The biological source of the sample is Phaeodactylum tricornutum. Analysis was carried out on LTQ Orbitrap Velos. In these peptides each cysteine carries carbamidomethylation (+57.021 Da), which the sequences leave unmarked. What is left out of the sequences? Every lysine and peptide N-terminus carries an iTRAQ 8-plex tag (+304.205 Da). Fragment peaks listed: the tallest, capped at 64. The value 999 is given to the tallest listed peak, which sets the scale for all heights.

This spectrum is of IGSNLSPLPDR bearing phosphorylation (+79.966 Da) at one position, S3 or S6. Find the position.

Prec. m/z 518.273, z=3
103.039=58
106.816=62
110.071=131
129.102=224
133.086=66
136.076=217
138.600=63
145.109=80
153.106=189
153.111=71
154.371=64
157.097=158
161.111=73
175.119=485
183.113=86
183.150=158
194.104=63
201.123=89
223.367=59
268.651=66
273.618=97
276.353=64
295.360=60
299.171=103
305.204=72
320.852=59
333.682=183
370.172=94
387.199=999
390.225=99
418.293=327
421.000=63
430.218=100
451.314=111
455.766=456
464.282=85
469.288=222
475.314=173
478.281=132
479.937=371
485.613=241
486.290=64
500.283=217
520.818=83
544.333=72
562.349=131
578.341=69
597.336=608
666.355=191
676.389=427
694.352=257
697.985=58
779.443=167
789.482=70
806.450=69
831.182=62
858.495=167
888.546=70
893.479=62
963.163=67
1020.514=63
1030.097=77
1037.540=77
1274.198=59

Modification site S6, peptide IGSNLS[Phospho]PLPDR. Take b3+ at 562.349, b4+ at 676.389 and b5+ at 789.482: this evidence fits S6 and not S3.

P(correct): 0.99
Peak identities: 175.119 -> y1+ | 194.104 -> y3++ | 299.171 -> y5++ | 333.682 -> y6-H3PO4++ | 370.172 -> y3-NH3+ | 387.199 -> y3+ | 390.225 -> y7-H3PO4++ | 418.293 -> b1+ | 475.314 -> b2+ | 485.613 -> precursor-H3PO4+++ | 500.283 -> y4+ | 544.333 -> b3-H2O+ | 562.349 -> b3+ | 597.336 -> y5+ | 666.355 -> y6-H3PO4+ | 676.389 -> b4+ | 779.443 -> y7-H3PO4+ | 789.482 -> b5+ | 858.495 -> b6-H3PO4+ | 893.479 -> y8-H3PO4+ | 1037.540 -> y10-H3PO4+